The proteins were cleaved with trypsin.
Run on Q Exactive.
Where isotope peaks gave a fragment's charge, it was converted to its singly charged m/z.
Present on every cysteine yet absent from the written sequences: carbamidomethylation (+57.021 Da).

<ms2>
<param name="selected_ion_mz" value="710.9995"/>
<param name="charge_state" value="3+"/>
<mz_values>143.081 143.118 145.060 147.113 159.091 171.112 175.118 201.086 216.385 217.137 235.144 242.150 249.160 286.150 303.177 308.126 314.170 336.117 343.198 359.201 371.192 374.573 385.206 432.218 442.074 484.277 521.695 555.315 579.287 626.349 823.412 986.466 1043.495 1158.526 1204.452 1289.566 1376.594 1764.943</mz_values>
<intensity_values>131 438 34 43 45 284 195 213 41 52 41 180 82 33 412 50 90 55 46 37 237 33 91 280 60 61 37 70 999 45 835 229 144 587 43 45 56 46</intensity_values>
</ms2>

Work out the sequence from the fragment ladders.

A neutral mass of 2129.977 Da follows from the precursor at m/z 710.9995 with charge 3+.

y series, C-terminal residue first, counted from water plus a proton (19.018):
y1 175.118: +156.100 = R
y2 303.177: +128.059 = Q
y3 432.218: +129.041 = E
y4 579.287: +147.069 = F
y6 823.412: +244.125 = tentatively F + P, or L/I + M, order unknown
y7 986.466: +163.054 = Y
y8 1043.495: +57.029 = G
y9 1158.526: +115.031 = a gap consistent with D
y10 1289.566: +131.040 = M
y11 1376.594: +87.028 = S
Mass difference, last y ion to MH+: 754.39 = unidentified residues

b ladder, read from the N-terminal end, beginning with a proton (1.007):
b2 171.112: +170.105 = tentatively A + V, or G + L/I, order unknown
b3 242.150: +71.038 = A
b4 371.192: +129.042 = E
b5 484.277: +113.085 = L/I
b6 555.315: +71.038 = A
b7 626.349: +71.034 = A

Joining the ladders at b 626.349 and y 1376.594: 129.05 = E

From these steps alone: [170.105 Da]AELAAESM[115.031 Da]GY[244.125 Da]FEQR. Mass does not tell L from I, so L stands for either.

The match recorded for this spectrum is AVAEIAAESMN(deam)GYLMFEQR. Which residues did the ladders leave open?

AV weighs 170.106, for the gap of 170.105.
N(deam) weighs 115.027, for the gap of 115.031.
LM weighs 244.125, for the gap of 244.125.
Whole peptide: calculated 2129.976 Da, measured 2129.977.

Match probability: 99%
Fragment annotation:
143.081,internal AA
143.118,a2
171.112,b2
175.118,y1
201.086,internal AE
242.150,b3
286.150,y2-NH3
303.177,y2
314.170,internal AEI
336.117,internal N(deam)GY
343.198,a4
371.192,b4
385.206,internal AEIA
432.218,y3
484.277,b5
555.315,b6
579.287,y4
626.349,b7
823.412,y6
986.466,y7
1043.495,y8
1158.526,y9
1289.566,y10
1376.594,y11